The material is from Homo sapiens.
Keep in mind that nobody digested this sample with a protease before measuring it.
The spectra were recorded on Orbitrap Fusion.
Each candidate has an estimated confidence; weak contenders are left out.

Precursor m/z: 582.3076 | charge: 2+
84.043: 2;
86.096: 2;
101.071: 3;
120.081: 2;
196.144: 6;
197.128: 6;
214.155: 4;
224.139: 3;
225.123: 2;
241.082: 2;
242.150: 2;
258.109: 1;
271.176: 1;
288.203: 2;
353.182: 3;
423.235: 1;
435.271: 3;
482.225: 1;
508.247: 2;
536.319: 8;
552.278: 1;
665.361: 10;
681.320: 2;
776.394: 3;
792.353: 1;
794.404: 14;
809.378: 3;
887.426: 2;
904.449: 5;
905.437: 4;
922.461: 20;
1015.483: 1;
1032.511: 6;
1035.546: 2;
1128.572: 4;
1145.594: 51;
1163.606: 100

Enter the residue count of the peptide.
Number of residues: 9.

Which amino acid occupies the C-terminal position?
Residue: leucine or isoleucine (L/I).

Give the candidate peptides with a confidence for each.
  QLQEETFRL - 99%

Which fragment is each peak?
- y2+, 288.203
- y3+, 435.271
- y4+, 536.319
- y5+, 665.361
- y6+, 794.404
- y7+, 922.461
- y8+, 1035.546
- b2+, 242.150
- b8+, 1032.511
- y2-NH3+, 271.176
- y6-H2O+, 776.394
- y7-H2O+, 904.449
- y7-NH3+, 905.437
- b2-H2O+, 224.139
- b2-NH3+, 225.123
- b3-NH3+, 353.182
- b4-NH3+, 482.225
- b8-NH3+, 1015.483
- b8-NH3++, 508.247
- a1+, 101.071
- a2+, 214.155
- prec+, 1163.606
- imm. E-H2O, 84.043
- imm. L/I, 86.096
- imm. F, 120.081

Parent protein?
Protein Hook homolog 3 (HOOK3, Q86VS8), residues 253 to 261.

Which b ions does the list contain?
b2 and b8.

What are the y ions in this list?
y2, y3, y4, y5, y6, y7 and y8.

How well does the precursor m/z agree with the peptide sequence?
The calculated m/z equals 582.3064; accordingly, the error equals +2.1 ppm.